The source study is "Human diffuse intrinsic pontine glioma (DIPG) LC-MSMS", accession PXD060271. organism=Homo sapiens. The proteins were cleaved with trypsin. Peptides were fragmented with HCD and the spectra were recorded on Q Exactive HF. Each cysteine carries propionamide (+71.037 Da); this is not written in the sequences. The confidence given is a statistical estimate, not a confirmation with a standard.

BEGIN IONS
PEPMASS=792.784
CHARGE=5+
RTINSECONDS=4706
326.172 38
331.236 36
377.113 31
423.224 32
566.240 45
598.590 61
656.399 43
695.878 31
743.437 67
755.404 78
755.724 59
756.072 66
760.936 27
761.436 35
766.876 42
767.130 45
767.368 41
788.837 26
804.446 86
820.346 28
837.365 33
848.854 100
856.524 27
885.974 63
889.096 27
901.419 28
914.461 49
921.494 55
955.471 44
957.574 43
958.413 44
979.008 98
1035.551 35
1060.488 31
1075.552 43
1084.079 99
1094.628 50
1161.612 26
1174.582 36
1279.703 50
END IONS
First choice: CSDAAGYPHATHDLEGPPLDAYSIQGQHTISPLDLAK
Confidence in the match: 0.90
Modifications: only the fixed ones | Formula: C173H263N47O58S | Intensity explained: 68% | Backbone bonds with an ion: 17 of 36 | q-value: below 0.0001 | Protein match: Poly(rC)-binding protein 1 (PCBP1, Q15365) | Precursor neutral mass: 3958.884 Da
Interpreted peaks: 326.172: int(PLD) | 331.236: y3 | 377.113: b3 | 423.224: int(PPLD) | 566.240: b16 3+ | 598.590: b17 3+ | 656.399: y6 | 695.878: y13-NH3 2+ | 743.437: y7 | 755.404: y21 3+ | 760.936: y14 2+ | 761.436: y14 2+ iso1 | 804.446: y15 2+ | 820.346: b15 2+ | 848.854: b16 2+ | 856.524: y8 | 885.974: y16 2+ | 921.494: y17 2+ | 957.574: y9 | 979.008: y18 2+ | 1035.551: y19 2+ | 1075.552: y20-NH3 2+ | 1084.079: y20 2+ | 1094.628: y10 | 1279.703: y12